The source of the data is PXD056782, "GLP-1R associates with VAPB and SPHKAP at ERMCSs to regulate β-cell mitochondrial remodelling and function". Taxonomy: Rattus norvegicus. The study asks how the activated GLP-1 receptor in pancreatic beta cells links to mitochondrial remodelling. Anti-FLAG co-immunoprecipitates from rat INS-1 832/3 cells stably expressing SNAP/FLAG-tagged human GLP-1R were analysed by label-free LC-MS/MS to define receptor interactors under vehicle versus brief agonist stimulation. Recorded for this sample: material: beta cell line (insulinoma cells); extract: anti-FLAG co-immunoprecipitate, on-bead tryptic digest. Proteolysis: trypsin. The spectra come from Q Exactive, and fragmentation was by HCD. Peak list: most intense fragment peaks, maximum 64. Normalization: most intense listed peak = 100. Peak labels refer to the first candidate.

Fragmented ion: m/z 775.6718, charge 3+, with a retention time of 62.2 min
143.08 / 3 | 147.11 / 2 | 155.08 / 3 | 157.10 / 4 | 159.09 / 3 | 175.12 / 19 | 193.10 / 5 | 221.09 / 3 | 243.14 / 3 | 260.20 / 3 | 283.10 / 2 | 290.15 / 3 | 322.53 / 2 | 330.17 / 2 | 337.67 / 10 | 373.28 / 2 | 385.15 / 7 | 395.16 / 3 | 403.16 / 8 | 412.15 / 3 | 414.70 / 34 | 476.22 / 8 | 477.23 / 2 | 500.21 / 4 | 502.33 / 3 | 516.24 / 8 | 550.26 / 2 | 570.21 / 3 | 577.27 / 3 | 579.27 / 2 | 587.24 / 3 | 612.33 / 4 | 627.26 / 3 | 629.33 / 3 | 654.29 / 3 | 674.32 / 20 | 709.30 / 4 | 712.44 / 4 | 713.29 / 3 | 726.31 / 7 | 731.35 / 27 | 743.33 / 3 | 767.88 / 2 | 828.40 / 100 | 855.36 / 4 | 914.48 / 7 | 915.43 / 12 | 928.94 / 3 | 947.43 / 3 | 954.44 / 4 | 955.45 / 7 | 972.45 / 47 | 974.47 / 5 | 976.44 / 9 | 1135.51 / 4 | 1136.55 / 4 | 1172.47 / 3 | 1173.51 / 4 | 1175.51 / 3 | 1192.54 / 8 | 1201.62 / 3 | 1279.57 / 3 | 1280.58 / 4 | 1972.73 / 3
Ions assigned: y1 = 175.12, y2 = 290.15, y3 = 476.22, y4 = 577.27, y5 = 674.32, y5++ = 337.67, y6 = 731.35, y7 = 828.40, y7++ = 414.70, y8 = 915.43, y9 = 972.45, y10 = 1135.51, y11 = 1192.54, y12 = 1279.57, b2 = 143.08, b5 = 500.21, b6 = 587.24, b8 = 743.33, y9-H2O = 954.44, y11-NH3 = 1175.51, b6-NH3 = 570.21, b8-NH3 = 726.31, b9-NH3 = 855.36, b13-H2O = 1172.47, internal-PG = 155.08, internal-GV = 157.10, internal-GY-CO = 193.10, internal-GY = 221.09, internal-TWD-H2O = 385.15, internal-SSGY = 395.16, internal-TWD = 403.16, internal-PGPTWD = 654.29, immonium W = 159.09, y12 iso1 = 1280.58
Top candidate: AAENNSGVESSSGYGSPGPTWDR - 0.99
Chemical formula: C96H141N29O39 | Precursor error: -0.2 ppm | Share of listed intensity explained: 78% | Source protein: ATP-dependent RNA helicase A (Dhx9, A0A8I6ABZ7) | Species: Rattus norvegicus | Neutral mass: 2323.994 Da